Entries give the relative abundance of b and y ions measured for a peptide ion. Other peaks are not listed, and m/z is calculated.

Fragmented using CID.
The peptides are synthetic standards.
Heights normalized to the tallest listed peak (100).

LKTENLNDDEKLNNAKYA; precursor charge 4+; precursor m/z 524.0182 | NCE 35
172.12	1	b3++
191.11	1	y3++
226.63	1	y4++
242.19	13	b2+
253.12	6	y2+
283.65	2	y5++
293.66	4	b5++
343.23	3	b3+
350.21	19	b6++
350.86	7	y9+++
381.21	11	y3+
389.20	2	y10+++
397.21	2	y7++
427.54	14	y11+++
434.22	1	b11+++
452.25	11	y4+
461.26	9	y8++
464.74	17	b8++
465.56	64	y12+++
472.28	11	b4+
503.25	30	y13+++
509.93	2	b13+++
525.78	2	y9++
541.27	16	y14+++
547.94	4	b14+++
566.29	10	y5+
571.62	3	b15+++
586.32	25	b5+
586.78	25	b10++
614.32	2	b16+++
640.81	99	y11++
650.82	3	b11++
660.66	24	y17+++
668.67	6	b17+++
680.34	14	y6+
697.83	100	y12++
699.40	31	b6+
707.36	3	b12++
754.37	4	y13++
764.39	3	b13++
793.42	2	y7+
811.39	7	y14++
813.45	5	b7+
821.41	3	b14++
856.93	1	b15++
875.92	1	y15++
921.52	1	y8+
926.44	1	y16++
928.47	1	b8+
990.49	1	y17++
1043.50	1	b9+
1050.56	1	y9+
1165.58	1	y10+
1172.54	1	b10+
1280.61	1	y11+
1394.65	1	y12+

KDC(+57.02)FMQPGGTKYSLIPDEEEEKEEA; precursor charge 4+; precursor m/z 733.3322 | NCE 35
219.10	1	y2+
244.13	1	b2+
276.12	1	b4++
341.64	1	b5++
348.14	1	y3+
367.66	1	y6++
404.16	1	b3+
405.67	2	b6++
417.53	1	b11+++
432.19	1	y7++
454.19	1	b7++
471.88	1	b12+++
476.24	3	y4+
496.71	1	y8++
500.89	1	b13+++
511.22	1	b9++
538.59	1	b14+++
551.23	1	b4+
554.22	1	y9++
561.74	1	b10++
576.28	5	b15+++
602.75	48	y10++
603.62	7	y15+++
605.28	5	y5+
608.63	1	b16+++
625.79	1	b11++
637.30	1	y16+++
646.97	1	b17+++
656.31	1	y17+++
659.29	1	y11++
675.32	1	y18+++
682.27	2	b5+
689.99	2	b18+++
707.67	5	y19+++
750.83	1	b13++
776.02	2	b20+++
794.03	1	y21+++
807.38	21	b14++
810.33	8	b6+
819.03	1	b21+++
840.88	1	y14++
861.73	7	b22+++
863.36	4	y7+
863.92	100	b15++
896.40	1	y23+++
904.74	56	b23+++
904.93	56	y15++
907.38	1	b7+
912.44	1	b16++
934.74	1	y24+++
947.76	83	b24+++
964.40	1	b8+
969.96	4	b17++
983.96	1	y17++
992.41	1	y8+
1012.47	1	y18++
1021.42	1	b9+
1034.48	4	b18++
1061.00	5	y19++
1099.00	1	b19++
1107.43	1	y9+
1122.47	1	b10+
1163.52	1	b20++
1190.55	1	y21++
1204.49	4	y10+
1228.04	2	b21++
1250.57	1	b11+
1292.09	1	b22++
1356.61	1	b23++
1413.63	1	b12+

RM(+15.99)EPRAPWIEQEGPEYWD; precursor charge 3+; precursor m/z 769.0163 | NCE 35
217.10	1	b3++
304.14	1	b2+
320.12	4	y2+
343.67	1	b5++
379.19	1	b6++
427.72	1	b7++
433.19	1	b3+
483.19	3	y3+
520.76	3	b8++
530.24	1	b4+
577.30	6	b9++
612.23	1	y4+
641.82	9	b10++
686.34	1	b5+
705.85	6	b11++
709.28	4	y5+
757.38	1	b6+
798.88	11	b13++
847.41	1	b14++
854.43	1	b7+
888.40	1	y14++
895.35	2	y7+
911.93	36	b15++
936.93	1	y15++
993.46	100	b16++
1001.45	1	y16++
1023.41	4	y8+
1040.51	1	b8+
1086.50	3	b17++
1152.45	2	y9+
1153.59	1	b9+
1265.53	1	y10+
1451.61	1	y11+
1539.74	1	b12+
1548.66	1	y12+
1619.70	1	y13+

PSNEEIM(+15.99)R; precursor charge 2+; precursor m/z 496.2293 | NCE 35
175.12	37	y1+
185.09	24	b2+
299.14	12	b3+
322.15	20	y2+
347.17	4	y5++
404.19	19	y6++
428.18	43	b4+
435.24	52	y3+
447.70	32	y7++
557.22	22	b5+
564.28	73	y4+
670.30	20	b6+
693.32	48	y5+
807.37	100	y6+
817.34	19	b7+
894.40	84	y7+